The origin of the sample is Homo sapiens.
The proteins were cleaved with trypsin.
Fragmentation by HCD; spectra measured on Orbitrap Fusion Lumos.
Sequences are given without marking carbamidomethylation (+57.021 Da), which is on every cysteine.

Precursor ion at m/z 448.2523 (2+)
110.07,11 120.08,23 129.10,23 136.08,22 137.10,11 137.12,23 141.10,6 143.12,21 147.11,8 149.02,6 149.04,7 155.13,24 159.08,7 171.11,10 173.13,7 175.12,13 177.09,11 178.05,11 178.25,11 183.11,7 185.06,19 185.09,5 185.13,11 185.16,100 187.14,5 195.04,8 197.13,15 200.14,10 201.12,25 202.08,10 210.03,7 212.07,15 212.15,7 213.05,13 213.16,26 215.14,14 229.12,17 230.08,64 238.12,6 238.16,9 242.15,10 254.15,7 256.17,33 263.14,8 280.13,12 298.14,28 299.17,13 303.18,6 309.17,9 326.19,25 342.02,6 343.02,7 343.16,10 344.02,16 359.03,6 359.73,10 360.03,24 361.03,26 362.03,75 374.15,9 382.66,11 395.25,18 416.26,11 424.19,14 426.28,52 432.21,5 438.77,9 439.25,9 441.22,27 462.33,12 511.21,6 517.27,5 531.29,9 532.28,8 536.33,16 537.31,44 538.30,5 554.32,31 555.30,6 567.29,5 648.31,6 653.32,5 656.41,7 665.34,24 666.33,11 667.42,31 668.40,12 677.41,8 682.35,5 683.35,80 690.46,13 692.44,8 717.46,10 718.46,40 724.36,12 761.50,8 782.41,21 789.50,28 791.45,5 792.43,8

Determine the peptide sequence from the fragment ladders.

Converting the precursor at m/z 448.2523 (2+) to neutral mass gives 894.490 Da.

y ladder from the C-terminus, baseline water + proton = 19.018:
y1 155.13: +136.11 = K(+8.01)
y2 212.15: +57.02 = G
y3 326.19: +114.04 = N
y4 441.22: +115.03 = D
y6 683.35: +242.13 = tentatively E + L/I, or K + N, order unknown
y7 782.41: +99.06 = V
MH+ - last y ion: 113.09 = L/I

Combined: LV[242.13 Da]DNGK[+8.0142]. These steps give only the mass of each gap. Any L could be I.

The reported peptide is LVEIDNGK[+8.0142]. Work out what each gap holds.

- EI: calculated 242.127, observed 242.13
Peptide mass: 894.490 Da (calculated).

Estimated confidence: 99%
Ions assigned:
ion	m/z
y1-H2O	137.12
y1	155.13
a2	185.16
y2	212.15
b2	213.16
y3-NH3	309.17
y3	326.19
int IDN	343.16
y4-NH3	424.19
y4	441.22
y6-H2O	665.34
y6	683.35
y7	782.41